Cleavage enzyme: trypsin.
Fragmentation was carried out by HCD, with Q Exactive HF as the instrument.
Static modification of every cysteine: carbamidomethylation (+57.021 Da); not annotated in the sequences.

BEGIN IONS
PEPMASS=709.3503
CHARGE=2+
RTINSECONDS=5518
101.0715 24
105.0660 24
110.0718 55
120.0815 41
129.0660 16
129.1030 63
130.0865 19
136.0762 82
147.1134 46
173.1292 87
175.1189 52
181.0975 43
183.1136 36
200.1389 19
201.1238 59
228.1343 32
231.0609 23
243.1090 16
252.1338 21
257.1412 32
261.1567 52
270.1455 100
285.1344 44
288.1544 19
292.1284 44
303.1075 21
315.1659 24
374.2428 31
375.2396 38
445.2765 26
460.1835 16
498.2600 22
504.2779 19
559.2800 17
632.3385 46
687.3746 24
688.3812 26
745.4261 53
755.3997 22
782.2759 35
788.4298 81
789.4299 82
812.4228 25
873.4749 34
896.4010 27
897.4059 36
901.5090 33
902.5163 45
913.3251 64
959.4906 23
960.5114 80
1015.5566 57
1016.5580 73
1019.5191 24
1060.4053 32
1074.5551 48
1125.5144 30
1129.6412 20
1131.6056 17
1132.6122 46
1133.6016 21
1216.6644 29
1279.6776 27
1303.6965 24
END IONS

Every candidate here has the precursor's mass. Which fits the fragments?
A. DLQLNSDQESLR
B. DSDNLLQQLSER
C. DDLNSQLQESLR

C, DDLNSQLQESLR. Per candidate, the matched b and y ions number 4 for A, 4 for B and 9 for C.

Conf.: very strong, 99%
Labelled peaks:
- y1 +R, 175.12
- y3 +SL, 375.24
- y4 +E, 504.28
- y5 +Q, 632.34
- y6 +L, 745.43
- y7 +Q, 873.47
- y8 +S, 960.51
- y9 +N, 1074.56
- b2 +DD, 231.06
- b8-H2O, 896.40
- b8-NH3, 897.41
- Imm-Q, 101.07
Looks chimeric with: LSSLNLTNQALNK, charge 2, m/z 708.40; its peaks: y1 147.11, b2 201.12, y2 261.16, b3 288.15, y3 374.24, y4 445.28, y6 687.37, y7 788.43, y8 901.51, y9 1015.56